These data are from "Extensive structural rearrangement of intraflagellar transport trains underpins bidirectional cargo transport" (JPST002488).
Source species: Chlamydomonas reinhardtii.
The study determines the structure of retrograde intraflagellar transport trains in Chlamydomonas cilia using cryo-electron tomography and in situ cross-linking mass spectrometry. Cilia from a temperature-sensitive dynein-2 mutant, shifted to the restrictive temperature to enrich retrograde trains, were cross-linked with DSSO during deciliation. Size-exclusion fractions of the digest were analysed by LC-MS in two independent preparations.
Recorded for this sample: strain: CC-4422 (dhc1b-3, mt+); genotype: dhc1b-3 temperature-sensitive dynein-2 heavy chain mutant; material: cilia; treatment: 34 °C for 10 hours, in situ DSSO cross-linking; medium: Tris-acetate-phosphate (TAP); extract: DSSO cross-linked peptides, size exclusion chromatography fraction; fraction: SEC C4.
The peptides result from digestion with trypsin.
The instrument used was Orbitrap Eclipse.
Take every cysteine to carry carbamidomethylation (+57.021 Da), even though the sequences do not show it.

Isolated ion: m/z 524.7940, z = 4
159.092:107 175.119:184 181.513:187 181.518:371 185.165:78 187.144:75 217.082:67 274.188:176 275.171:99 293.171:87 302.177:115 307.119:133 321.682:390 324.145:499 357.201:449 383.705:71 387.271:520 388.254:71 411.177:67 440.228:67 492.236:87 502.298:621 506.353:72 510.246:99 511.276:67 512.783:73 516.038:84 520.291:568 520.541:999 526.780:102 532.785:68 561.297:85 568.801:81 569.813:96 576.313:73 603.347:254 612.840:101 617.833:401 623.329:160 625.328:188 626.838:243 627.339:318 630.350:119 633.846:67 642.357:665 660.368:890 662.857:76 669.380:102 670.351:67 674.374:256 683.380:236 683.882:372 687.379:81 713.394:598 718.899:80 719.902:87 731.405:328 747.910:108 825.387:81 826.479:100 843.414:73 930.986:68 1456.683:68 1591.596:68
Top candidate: WHSVLSDKVVTLAGTDLVR
Confidence: 0.99
Theoretical neutral mass: 2095.1426 Da | Mass error: +2.1 ppm | Matched intensity: 77% | Backbone bonds with an ion: 15 of 18 | Order taken from the database: W1-H2, S6-D7, K8-V9
Ions assigned: {"159.092": "Imm-W", "175.119": "y1", "217.082": "TD internal", "274.188": "y2", "293.171": "y5-H2O++", "302.177": "y5++", "321.682": "y6-H2O++", "324.145": "b2", "357.201": "y7-H2O++", "387.271": "y3", "411.177": "b3", "492.236": "b4-H2O", "502.298": "y4", "510.246": "b4", "520.291": "prec-H2O++++", "520.541": "prec-NH3++++", "526.780": "b9++", "576.313": "b10++", "603.347": "y5", "617.833": "b11-H2O++", "623.329": "b5", "626.838": "b11++", "627.339": "b11++ isotope", "642.357": "y6-H2O", "660.368": "y6", "674.374": "b12-H2O++", "683.380": "b12++", "683.882": "b12++ isotope", "713.394": "y7-H2O", "718.899": "b13++", "731.405": "y7", "825.387": "b7", "826.479": "y8-H2O"}